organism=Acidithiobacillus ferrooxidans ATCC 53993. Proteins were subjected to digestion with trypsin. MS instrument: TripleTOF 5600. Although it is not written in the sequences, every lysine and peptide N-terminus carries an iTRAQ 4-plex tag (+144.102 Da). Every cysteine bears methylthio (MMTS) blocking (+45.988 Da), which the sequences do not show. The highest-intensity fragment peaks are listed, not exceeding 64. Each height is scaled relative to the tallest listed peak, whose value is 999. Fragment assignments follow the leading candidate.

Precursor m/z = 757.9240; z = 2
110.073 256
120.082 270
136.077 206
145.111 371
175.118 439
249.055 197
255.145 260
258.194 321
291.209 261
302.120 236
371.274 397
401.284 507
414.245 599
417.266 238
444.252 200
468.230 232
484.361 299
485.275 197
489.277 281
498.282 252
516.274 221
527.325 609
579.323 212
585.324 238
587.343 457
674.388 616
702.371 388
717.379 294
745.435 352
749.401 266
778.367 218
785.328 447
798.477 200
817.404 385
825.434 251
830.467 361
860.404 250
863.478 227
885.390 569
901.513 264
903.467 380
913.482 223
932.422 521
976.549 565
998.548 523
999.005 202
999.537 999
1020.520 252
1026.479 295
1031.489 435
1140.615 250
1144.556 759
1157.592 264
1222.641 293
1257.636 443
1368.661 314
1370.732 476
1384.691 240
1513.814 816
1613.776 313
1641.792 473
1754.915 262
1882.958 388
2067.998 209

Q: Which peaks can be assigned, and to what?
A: 175.118 -> y1; 401.284 -> y3; 587.343 -> y5; 702.371 -> y6; 817.404 -> y7; 932.422 -> y8; 1031.489 -> y9; 258.194 -> b1; 371.274 -> b2; 484.361 -> b3; 999.537 -> b8

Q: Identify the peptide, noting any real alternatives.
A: ILLVDDDADLLR
Match confidence: confident
Other possibilities: -